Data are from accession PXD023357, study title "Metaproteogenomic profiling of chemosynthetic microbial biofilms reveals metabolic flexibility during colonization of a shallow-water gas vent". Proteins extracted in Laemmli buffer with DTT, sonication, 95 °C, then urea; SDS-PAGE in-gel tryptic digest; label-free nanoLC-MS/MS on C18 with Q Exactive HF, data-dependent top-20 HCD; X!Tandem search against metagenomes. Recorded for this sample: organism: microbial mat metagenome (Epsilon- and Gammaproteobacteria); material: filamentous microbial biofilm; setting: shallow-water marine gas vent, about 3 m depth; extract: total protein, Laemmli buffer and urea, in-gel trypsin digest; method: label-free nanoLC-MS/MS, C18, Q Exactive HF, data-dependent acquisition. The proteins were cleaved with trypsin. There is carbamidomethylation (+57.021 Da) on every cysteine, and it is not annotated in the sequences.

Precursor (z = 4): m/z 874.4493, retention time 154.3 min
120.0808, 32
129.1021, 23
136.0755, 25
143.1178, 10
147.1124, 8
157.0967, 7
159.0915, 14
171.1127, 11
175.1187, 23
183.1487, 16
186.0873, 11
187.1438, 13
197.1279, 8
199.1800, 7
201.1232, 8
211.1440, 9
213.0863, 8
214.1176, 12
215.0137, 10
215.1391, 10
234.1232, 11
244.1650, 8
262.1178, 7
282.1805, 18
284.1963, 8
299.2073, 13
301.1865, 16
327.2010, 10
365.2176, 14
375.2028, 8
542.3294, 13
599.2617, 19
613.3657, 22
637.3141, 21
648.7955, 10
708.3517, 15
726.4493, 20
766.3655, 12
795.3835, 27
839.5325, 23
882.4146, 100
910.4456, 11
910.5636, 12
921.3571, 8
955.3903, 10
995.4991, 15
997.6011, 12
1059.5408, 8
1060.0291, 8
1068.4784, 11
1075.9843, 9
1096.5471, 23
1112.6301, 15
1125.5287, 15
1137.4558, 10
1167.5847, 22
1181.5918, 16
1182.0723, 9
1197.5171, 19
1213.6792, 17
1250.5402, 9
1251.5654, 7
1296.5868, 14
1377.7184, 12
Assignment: GVGLYEPIHGSAPDIAGQGIANPLATISSASMMLR (0.90)
Molecular formula: C152H248N42O48S2; Matched intensity: 42%; Bond coverage: 14 of 34; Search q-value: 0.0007
Peaks accounted for:
120.0808, 32 = n/a
129.1021, 23 = a2
136.0755, 25 = imm Y
143.1178, 10 = n/a
147.1124, 8 = n/a
157.0967, 7 = b2
159.0915, 14 = n/a
171.1127, 11 = n/a
175.1187, 23 = y1
183.1487, 16 = n/a
186.0873, 11 = n/a
187.1438, 13 = n/a
197.1279, 8 = n/a
199.1800, 7 = n/a
201.1232, 8 = n/a
211.1440, 9 = n/a
213.0863, 8 = n/a
214.1176, 12 = b3
215.0137, 10 = n/a
215.1391, 10 = n/a
234.1232, 11 = n/a
244.1650, 8 = n/a
262.1178, 7 = n/a
282.1805, 18 = internal PLA
284.1963, 8 = n/a
299.2073, 13 = a4
301.1865, 16 = n/a
327.2010, 10 = b4
365.2176, 14 = n/a
375.2028, 8 = n/a
542.3294, 13 = n/a
599.2617, 19 = n/a
613.3657, 22 = n/a
637.3141, 21 = y5
648.7955, 10 = n/a
708.3517, 15 = y6
726.4493, 20 = n/a
766.3655, 12 = n/a
795.3835, 27 = y7
839.5325, 23 = n/a
882.4146, 100 = y8
910.4456, 11 = b19++
910.5636, 12 = n/a
921.3571, 8 = n/a
955.3903, 10 = n/a
995.4991, 15 = y9
997.6011, 12 = n/a
1059.5408, 8 = b22++
1060.0291, 8 = n/a
1068.4784, 11 = n/a
1075.9843, 9 = n/a
1096.5471, 23 = y10
1112.6301, 15 = n/a
1125.5287, 15 = n/a
1137.4558, 10 = n/a
1167.5847, 22 = y11
1181.5918, 16 = b12
1182.0723, 9 = n/a
1197.5171, 19 = n/a
1213.6792, 17 = n/a
1250.5402, 9 = n/a
1251.5654, 7 = n/a
1296.5868, 14 = n/a
1377.7184, 12 = y13